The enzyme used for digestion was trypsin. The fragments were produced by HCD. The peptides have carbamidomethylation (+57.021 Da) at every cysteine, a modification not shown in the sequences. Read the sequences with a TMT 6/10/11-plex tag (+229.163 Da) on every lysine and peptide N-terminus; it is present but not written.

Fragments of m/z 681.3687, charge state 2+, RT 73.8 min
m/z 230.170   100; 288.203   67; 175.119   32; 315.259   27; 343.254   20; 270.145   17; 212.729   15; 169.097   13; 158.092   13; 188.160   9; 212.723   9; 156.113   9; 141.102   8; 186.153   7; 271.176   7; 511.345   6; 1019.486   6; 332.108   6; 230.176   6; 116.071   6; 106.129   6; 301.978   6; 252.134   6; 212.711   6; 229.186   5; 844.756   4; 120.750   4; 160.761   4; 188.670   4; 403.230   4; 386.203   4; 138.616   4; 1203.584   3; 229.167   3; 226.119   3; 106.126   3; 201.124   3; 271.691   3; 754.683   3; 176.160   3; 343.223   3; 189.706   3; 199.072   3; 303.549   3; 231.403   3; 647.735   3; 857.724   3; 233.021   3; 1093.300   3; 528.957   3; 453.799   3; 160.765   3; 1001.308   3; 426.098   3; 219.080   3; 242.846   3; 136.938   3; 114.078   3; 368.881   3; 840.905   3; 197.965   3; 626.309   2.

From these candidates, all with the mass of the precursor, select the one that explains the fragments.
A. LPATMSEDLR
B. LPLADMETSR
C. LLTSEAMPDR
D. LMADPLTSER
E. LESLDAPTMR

A

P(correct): 0.98
Ions assigned: 230.170 (intact tag), 288.203 (y2+), 175.119 (y1+), 315.259 (a1+), 343.254 (b1+), 270.145 (internal PAT), 158.092 (y1-NH3+), 271.176 (y2-NH3+), 511.345 (b3+), 1019.486 (y9+), 332.108 (internal SED), 252.134 (internal PAT-H2O), 403.230 (y3+), 386.203 (y3-NH3+)